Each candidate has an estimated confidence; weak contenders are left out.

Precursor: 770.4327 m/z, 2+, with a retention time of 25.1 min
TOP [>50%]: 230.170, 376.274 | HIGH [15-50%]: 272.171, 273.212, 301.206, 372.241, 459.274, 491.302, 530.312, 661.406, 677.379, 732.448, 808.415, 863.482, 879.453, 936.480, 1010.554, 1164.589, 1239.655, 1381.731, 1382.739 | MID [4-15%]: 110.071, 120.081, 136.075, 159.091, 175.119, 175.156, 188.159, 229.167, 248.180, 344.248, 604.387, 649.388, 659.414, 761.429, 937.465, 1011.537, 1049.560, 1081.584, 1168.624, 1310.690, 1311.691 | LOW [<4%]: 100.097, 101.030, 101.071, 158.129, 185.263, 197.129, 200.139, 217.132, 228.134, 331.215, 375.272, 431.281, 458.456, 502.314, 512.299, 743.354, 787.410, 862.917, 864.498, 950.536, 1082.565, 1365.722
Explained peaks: y1 = 376.274, y2 = 491.302, y3 = 604.387, y4 = 661.406, y5 = 732.448, y6 = 863.482, y7 = 1010.554, y8 = 1081.584, y9 = 1168.624, y10 = 1239.655, b1 = 301.206, b2 = 372.241, b3 = 459.274, b4 = 530.312, b5 = 677.379, b6 = 808.415, b7 = 879.453, b8 = 936.480, b9 = 1049.560, b10 = 1164.589, b4-H2O = 512.299, a1 = 273.212, a2 = 344.248, a3 = 431.281, a4 = 502.314, a5 = 649.388, prec-H2O++ = 761.429, imm F = 120.081, cleaved tag = 230.170
Match: (tmt)-AASAFMAGLDK(tmt) (prob. 0.99)
Elemental formula: C63[13C]8H116N14[15N]2O19S | Precursor error: -1.6 ppm | Cleavages seen: 10 of 10 | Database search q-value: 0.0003

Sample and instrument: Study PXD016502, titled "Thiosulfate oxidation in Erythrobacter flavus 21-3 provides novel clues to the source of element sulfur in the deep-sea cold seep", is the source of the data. Species sampled: Qipengyuania flava. Sample details: strain: 21-3; genome: CP032228; material: cells; genotype: wild type; medium: 2216E marine broth in artificial seawater. Cleavage enzyme: trypsin. Spectra were acquired by HCD fragmentation; the instrument was Q Exactive Plus.